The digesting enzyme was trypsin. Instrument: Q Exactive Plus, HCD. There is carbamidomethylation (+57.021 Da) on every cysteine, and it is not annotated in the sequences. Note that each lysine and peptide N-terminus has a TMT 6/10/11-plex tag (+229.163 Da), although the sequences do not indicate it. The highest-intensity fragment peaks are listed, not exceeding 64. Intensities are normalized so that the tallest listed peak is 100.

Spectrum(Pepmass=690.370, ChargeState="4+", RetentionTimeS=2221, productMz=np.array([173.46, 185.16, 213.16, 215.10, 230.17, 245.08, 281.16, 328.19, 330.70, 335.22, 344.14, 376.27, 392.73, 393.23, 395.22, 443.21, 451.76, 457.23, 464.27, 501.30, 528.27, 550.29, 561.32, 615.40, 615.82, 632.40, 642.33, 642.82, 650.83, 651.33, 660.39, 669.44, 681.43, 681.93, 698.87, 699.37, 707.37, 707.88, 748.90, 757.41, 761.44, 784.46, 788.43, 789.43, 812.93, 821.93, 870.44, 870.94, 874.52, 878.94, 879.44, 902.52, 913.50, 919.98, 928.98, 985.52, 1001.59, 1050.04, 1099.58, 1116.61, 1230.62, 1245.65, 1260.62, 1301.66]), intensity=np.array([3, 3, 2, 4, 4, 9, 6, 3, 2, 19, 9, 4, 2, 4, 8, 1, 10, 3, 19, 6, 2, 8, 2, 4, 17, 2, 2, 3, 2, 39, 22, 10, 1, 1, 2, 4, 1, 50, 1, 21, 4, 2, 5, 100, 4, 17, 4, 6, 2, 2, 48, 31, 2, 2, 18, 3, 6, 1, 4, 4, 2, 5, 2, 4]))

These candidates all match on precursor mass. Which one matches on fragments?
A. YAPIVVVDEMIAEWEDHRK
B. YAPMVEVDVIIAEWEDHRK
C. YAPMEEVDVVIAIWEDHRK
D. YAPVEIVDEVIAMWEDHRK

Option: D; peptide: YAPVEIVDEVIAMWEDHRK.

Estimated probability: 0.99
Annotated peaks:
376.27,y1
669.44,y3
335.22,y3^2
784.46,y4
392.73,y4^2
913.50,y5
1099.58,y6
550.29,y6^2
1230.62,y7
615.82,y7^2
1301.66,y8
651.33,y8^2
707.88,y9^2
757.41,y10^2
821.93,y11^2
879.44,y12^2
928.98,y13^2
985.52,y14^2
1050.04,y15^2
393.23,b1
464.27,b2
561.32,b3
660.39,b4
789.43,b5
902.52,b6
1001.59,b7
1116.61,b8
1245.65,b9
642.33,y8-18^2
642.82,y8-17^2
698.87,y9-18^2
699.37,y9-17^2
748.90,y10-17^2
812.93,y11-18^2
870.44,y12-18^2
870.94,y12-17^2
919.98,y13-18^2
632.40,a4
761.44,a5
874.52,a6
185.16,int IV-28
213.16,int IV
215.10,int VD
245.08,int DE
328.19,int IVD
344.14,int VDE
443.21,int VDEV
457.23,int EIVD
230.17,whole tag